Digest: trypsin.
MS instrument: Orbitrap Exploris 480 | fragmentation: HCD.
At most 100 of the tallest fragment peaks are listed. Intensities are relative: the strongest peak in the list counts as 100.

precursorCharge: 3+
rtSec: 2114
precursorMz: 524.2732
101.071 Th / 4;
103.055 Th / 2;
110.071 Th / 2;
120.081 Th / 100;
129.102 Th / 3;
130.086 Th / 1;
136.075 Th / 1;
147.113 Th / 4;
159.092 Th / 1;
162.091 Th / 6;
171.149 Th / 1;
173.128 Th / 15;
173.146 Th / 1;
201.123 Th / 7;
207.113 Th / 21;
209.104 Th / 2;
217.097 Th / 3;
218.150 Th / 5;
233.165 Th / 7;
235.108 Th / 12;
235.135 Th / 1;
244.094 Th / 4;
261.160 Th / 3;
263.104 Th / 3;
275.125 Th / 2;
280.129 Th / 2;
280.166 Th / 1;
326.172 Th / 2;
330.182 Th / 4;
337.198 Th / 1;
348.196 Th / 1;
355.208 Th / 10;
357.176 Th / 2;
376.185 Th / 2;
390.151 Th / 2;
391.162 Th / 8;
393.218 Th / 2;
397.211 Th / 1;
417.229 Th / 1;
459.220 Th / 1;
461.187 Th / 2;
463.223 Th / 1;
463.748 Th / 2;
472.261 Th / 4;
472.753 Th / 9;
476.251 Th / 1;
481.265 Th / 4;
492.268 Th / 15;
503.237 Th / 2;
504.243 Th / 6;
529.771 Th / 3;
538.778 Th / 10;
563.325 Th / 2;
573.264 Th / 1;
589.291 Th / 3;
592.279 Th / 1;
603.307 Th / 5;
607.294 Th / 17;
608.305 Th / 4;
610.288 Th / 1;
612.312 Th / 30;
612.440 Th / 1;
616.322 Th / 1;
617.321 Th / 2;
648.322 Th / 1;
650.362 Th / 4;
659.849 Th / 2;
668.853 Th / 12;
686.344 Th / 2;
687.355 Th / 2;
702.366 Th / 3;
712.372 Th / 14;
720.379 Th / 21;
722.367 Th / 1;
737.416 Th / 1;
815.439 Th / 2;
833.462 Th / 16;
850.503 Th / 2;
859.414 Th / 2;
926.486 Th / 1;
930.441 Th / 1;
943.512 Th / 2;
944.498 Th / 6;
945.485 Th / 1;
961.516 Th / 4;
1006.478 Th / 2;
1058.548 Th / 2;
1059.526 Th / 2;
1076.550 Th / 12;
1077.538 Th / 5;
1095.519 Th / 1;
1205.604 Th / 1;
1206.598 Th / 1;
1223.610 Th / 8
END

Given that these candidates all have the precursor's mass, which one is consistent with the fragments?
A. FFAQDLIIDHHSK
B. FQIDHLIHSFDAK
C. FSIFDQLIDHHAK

C
Counting the matched b and y ions gives 4 for A, 4 for B and 18 for C.

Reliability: 99%
Annotation:
* 147.113 = y1 +K
* 218.150 = y2 +A
* 355.208 = y3 +H
* 492.268 = y4 +H
* 607.294 = y5 +D
* 720.379 = y6 +I
* 833.462 = y7 +L
* 961.516 = y8 +Q
* 481.265 = y8²⁺
* 1076.550 = y9 +D
* 538.778 = y9²⁺
* 1223.610 = y10 +F
* 612.312 = y10²⁺
* 668.853 = y11²⁺ +I
* 712.372 = y12²⁺ +S
* 235.108 = b2 +FS
* 348.196 = b3 +I
* 610.288 = b5 +FD
* 129.102 = y1-H2O
* 130.086 = y1-NH3
* 201.123 = y2-NH3
* 337.198 = y3-H2O
* 702.366 = y6-H2O
* 943.512 = y8-H2O
* 944.498 = y8-NH3
* 472.261 = y8-H2O²⁺
* 472.753 = y8-NH3²⁺
* 1059.526 = y9-NH3
* 529.771 = y9-H2O²⁺
* 1205.604 = y10-H2O
* 1206.598 = y10-NH3
* 603.307 = y10-H2O²⁺
* 659.849 = y11-H2O²⁺
* 217.097 = b2-H2O
* 330.182 = b3-H2O
* 592.279 = b5-H2O
* 207.113 = a2
* 209.104 = int(HA)
* 233.165 = int(IF-CO)
* 244.094 = int(DQ)
* 261.160 = int(IF)
* 263.104 = int(FD)
* 275.125 = int(HH)
* 357.176 = int(DQL)
* 376.185 = int(IFD)
* 390.151 = int(DHH)
* 391.162 = int(FDQ)
* 461.187 = int(DHHA)
* 503.237 = int(IDHH)
* 504.243 = int(IFDQ)
* 101.071 = immonium Q
* 110.071 = immonium H
* 120.081 = immonium F